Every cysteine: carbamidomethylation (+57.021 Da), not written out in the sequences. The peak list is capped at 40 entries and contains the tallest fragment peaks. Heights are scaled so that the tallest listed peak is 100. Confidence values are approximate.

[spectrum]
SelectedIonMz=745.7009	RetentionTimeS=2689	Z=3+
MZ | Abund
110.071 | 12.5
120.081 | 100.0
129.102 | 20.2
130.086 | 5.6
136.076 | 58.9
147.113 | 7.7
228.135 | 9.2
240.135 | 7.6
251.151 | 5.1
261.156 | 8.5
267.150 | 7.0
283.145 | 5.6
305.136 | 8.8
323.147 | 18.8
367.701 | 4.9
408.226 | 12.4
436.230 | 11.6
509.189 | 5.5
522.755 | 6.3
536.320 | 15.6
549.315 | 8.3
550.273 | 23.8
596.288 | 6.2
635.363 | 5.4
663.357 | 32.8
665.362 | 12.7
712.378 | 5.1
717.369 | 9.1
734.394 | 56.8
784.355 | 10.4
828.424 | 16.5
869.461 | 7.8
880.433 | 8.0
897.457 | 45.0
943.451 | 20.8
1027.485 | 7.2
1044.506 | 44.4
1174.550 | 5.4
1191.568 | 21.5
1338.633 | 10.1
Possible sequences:
1. NAHLNIAYFFTDYEKFNK - secure, 99%
Modifications: none; Error: +0.5 ppm; Share of listed intensity explained: 85%; Bond coverage: 15 of 17; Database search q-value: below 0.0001; Residues the ladder does not order: N1-H3
Peaks accounted for: 110.071: immonium H, 120.081: immonium F, 129.102: y1-H2O, 130.086: y1-NH3, 136.076: immonium Y, 147.113: y1, 228.135: LN internal, 251.151: HL internal, 261.156: y2, 305.136: b3-H2O, 323.147: b3, 367.701: b7++, 408.226: y3, 436.230: b4, 509.189: TDYE internal, 522.755: y8++, 536.320: y4, 550.273: b5, 596.288: y9++, 635.363: a6, 663.357: b6, 665.362: y5, 717.369: b7-NH3, 734.394: b7, 828.424: y6, 869.461: a8, 880.433: b8-NH3, 897.457: b8, 943.451: y7, 1191.568: y9, 1338.633: y10

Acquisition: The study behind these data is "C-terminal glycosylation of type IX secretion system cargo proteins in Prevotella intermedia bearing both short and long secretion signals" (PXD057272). Biological source: Prevotella intermedia ATCC 25611 = DSM 20706. Experimental condition: strain: ATCC 25611; medium: brain-heart infusion and tryptic soy broth with hemin, vitamin K and cysteine; time: 24 h growth. Cleavage enzyme: trypsin. The instrument used was Orbitrap Fusion Lumos.